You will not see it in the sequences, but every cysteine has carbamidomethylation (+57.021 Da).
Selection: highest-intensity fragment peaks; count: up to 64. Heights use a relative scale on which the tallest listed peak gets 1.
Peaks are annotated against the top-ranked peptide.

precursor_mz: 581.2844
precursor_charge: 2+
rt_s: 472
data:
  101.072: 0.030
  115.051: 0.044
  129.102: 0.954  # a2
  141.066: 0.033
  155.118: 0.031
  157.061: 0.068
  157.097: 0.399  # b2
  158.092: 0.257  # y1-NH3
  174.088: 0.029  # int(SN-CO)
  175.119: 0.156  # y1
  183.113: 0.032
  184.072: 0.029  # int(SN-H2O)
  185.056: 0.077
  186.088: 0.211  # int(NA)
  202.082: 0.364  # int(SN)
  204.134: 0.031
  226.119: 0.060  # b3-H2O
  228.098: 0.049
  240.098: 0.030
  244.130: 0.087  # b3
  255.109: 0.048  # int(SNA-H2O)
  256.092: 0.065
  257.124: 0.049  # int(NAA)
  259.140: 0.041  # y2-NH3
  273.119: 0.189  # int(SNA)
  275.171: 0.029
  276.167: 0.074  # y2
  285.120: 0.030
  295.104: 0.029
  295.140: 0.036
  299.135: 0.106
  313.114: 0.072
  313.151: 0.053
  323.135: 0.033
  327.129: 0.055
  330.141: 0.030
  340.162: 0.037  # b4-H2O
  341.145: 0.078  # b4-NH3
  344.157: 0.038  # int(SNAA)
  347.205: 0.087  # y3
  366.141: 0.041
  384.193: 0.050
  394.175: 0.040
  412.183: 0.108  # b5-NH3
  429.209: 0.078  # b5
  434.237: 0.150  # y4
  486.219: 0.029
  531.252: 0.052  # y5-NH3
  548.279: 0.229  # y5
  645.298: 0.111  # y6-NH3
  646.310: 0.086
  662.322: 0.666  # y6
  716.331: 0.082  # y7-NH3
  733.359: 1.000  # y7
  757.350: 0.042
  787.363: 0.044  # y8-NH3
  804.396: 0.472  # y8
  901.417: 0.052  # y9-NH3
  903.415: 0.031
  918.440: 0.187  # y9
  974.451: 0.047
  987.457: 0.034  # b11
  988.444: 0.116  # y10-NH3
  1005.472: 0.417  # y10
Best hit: GVSNAANNSATR
Certainty: 99%
Mods: none | Chemical formula: C44H76N18O19 | Monoisotopic mass: 1160.5534 Da | Mass error: +0.7 ppm | Share of listed intensity explained: 84% | Bonds covered: 10 of 11 | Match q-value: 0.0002 | Protein's organism: Chlorella vulgaris | Order not fixed by the main ion series: G1-V2

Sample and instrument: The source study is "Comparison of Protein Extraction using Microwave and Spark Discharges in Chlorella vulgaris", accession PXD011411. Material from Chlorella vulgaris was analysed. Sample conditions: material: whole cells; treatment: spark discharge; extract: pellet; time: directly processed. Proteins were subjected to digestion with trypsin. Fragmentation by HCD; spectra measured on Q Exactive.